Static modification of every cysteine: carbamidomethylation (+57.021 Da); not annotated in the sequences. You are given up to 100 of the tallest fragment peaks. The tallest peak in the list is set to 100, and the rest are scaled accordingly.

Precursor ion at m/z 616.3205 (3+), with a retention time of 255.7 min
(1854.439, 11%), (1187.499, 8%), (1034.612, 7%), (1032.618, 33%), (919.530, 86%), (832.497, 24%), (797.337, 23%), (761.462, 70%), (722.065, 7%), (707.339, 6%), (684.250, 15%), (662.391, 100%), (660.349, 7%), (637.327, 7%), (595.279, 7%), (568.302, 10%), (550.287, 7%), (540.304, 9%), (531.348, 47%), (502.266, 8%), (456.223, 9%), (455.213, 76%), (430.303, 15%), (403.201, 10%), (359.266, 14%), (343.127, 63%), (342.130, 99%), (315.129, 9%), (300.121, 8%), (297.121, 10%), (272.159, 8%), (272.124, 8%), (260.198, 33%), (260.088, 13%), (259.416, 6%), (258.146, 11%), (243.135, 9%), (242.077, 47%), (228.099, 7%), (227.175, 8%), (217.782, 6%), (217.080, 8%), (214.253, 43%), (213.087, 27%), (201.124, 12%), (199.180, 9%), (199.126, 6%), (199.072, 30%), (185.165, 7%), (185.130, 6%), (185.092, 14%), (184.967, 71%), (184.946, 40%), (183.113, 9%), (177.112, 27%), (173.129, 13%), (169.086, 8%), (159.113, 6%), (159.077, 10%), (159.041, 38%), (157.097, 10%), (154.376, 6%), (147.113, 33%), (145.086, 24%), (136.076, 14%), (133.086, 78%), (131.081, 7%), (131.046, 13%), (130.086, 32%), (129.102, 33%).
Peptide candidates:
- (carb)-DTTPDELLSAVMTAVLK 99%
Theoretical neutral mass: 1845.9394 Da
Error: +0.2 ppm
Matched intensity: 67%
Precursor neutral mass: 1845.940 Da
Assignments: 147.11 is y1, 260.20 is y2, 359.27 is y3, 430.30 is y4, 531.35 is y5, 662.39 is y6, 761.46 is y7, 832.50 is y8, 919.53 is y9, 1032.62 is y10, 159.04 is b1, 260.09 is b2, 129.10 is y1-H2O, 130.09 is y1-NH3, 242.08 is b2-H2O, 343.13 is b3-H2O, 684.25 is b6-H2O, 797.34 is b7-H2O, 131.05 is a1, 131.08 is SA-CO internal, 159.08 is SA internal, 173.13 is LS-CO internal, 183.11 is LS-H2O internal, 185.09 is PD-CO internal, 199.18 is LL-CO internal, 201.12 is LS internal, 213.09 is PD internal, 227.18 is LL internal, 243.14 is EL internal, 258.15 is SAV internal, 272.16 is LSA internal, 342.13 is PDE internal, 403.20 is AVMT internal, 455.21 is PDEL internal, 568.30 is PDELL internal

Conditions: organism=Homo sapiens. Experimental condition: material: high-grade serous ovarian tumour tissue; clinical group: high-grade serous ovarian cancer. The proteins were cleaved with trypsin. Fragmented using HCD.